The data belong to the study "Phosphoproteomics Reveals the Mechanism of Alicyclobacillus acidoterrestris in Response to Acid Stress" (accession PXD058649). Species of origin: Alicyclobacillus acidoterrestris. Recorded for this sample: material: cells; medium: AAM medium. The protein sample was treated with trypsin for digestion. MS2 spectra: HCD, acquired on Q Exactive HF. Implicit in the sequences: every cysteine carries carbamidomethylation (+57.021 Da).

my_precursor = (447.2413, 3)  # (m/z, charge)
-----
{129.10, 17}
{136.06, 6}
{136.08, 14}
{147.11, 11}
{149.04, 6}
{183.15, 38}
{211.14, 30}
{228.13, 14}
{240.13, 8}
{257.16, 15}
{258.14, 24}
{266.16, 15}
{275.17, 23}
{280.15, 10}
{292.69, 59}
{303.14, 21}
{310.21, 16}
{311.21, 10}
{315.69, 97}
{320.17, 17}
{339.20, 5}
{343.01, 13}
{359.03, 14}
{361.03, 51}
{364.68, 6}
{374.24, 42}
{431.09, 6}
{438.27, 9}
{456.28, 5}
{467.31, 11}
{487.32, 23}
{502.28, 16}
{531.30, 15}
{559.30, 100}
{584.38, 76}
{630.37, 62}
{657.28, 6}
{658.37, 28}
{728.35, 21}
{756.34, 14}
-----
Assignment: YRIS[Phospho]GVPIVQK
How sure: very high
PTMs: phosphorylation on S4; Intensity explained: 66%; Bond coverage: 7 of 10; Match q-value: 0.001; Neutral mass: 1338.702 Da
Labelled peaks: {"147.11": "y(1)", "275.17": "y(2)", "374.24": "y(3)", "487.32": "y(4)", "584.38": "y(5)", "292.69": "y(5)²⁺", "320.17": "b(2)", "657.28": "b(5)", "756.34": "b(6)", "129.10": "y(1)-H2O", "257.16": "y(2)-H2O", "258.14": "y(2)-NH3", "303.14": "b(2)-NH3", "502.28": "b(4)-H3PO4", "559.30": "b(5)-H3PO4", "280.15": "b(5)-H3PO4²⁺", "658.37": "b(6)-H3PO4", "728.35": "a(6)", "183.15": "internal PI-CO", "211.14": "internal PI", "228.13": "internal VQ", "310.21": "internal VPI", "438.27": "internal PIVQ", "136.08": "immonium Y"}